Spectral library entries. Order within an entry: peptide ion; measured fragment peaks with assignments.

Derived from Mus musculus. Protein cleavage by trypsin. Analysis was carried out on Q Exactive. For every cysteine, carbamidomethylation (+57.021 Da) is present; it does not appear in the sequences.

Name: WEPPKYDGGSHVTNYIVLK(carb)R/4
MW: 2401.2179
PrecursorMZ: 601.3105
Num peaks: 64
102.979 3
110.071 7 Imm-H
129.102 8
130.065 19
132.081 8
136.076 34 Imm-Y
159.091 23 Imm-W
170.060 11
175.119 15 y(1)
213.580 5
213.592 4
216.101 32
225.102 12
226.154 3 int PK
243.112 4
253.096 7
270.122 2
271.107 9
288.134 21 a(2)
299.102 17
316.128 23 b(2)
323.207 3 int PPK
346.219 8 y(2)
416.297 12
442.277 3 y(3)-NH3
459.303 36 y(3)
461.215 3
515.365 36
541.345 13 y(4)-NH3
558.371 100 y(4)
628.449 10
654.433 3 y(5)-NH3
671.455 22 y(5)
677.818 2
682.369 3
691.031 3
715.339 2
767.338 4
776.354 7
784.859 10 b(14)^2+
834.518 7 y(6)
882.951 3 y(15)^2+
905.551 5
911.432 24
939.428 39
948.562 8 y(7)
974.034 2
996.535 3
1006.600 13
1010.504 11
1032.580 7 y(8)-NH3
1038.499 20
1049.607 24 y(8)
1121.536 12
1139.548 16
1148.681 3 y(9)
1235.576 13
1253.587 51
1388.658 30
1398.636 7
1416.649 66
1444.152 2
1731.772 6 b(15)
2088.099 12
Assignment confidence: probable, 90%